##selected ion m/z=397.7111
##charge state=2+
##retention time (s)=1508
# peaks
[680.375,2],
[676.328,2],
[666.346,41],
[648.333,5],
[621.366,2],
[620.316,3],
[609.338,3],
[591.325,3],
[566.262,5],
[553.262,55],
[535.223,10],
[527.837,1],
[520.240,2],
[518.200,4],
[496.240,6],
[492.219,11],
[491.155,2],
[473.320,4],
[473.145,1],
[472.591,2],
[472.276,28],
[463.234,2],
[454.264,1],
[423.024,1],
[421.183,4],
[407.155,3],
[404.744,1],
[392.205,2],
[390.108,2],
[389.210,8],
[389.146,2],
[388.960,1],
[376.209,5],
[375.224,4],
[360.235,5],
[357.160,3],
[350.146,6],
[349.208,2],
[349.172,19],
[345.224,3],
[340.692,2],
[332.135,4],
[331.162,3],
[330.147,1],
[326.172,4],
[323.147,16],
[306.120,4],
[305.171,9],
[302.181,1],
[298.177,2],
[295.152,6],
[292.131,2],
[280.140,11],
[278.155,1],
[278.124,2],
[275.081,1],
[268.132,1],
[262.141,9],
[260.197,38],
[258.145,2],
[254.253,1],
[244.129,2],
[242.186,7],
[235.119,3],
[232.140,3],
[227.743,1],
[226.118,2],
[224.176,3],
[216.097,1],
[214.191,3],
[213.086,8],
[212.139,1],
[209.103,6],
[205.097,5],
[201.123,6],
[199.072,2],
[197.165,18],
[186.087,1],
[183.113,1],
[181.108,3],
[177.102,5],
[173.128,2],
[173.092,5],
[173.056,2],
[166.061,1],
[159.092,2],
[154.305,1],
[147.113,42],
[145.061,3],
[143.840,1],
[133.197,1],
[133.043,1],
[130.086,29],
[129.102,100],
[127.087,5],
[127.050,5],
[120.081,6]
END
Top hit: (carb)-AAHPDLK, 85%
Calculated mass: 793.4083 Da
Explained intensity: 47%
Bond coverage: 6 of 6
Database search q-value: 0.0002
Source protein: SWI/SNF-related matrix-associated actin-dependent regulator of chromatin subfamily E member 1-like isoform X1 (LOC113500358, A0A7E5W8B8)
Observed mass: 793.408 Da
Order not fixed by the main ion series: none
Assigned peaks: y1-H2O+ at 129.10, y1-NH3+ at 130.09, y1+ at 147.11, b2+ at 186.09, y2-H2O+ at 242.19, y2+ at 260.20, a3+ at 295.15, y5++ at 305.17, b3+ at 323.15, int. PDL at 326.17, y6++ at 340.69, int. HPD at 350.15, y3+ at 375.22, int. AHPD at 421.18, y4-H2O+ at 454.26, y4+ at 472.28, b5+ at 535.22, y5-H2O+ at 591.33, y5+ at 609.34, y6+ at 680.38

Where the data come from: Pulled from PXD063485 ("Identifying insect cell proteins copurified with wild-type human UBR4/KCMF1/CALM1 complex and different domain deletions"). Source species: Trichoplusia ni. Recorded for this sample: strain: High Five cells; material: purified recombinant human UBR4/KCMF1/CALM1 complex with copurified insect proteins; extract: HisTrap affinity and size-exclusion purification. The peptides result from digestion with trypsin. For these measurements the instrument was Orbitrap Exploris 480 and fragmentation was done by HCD.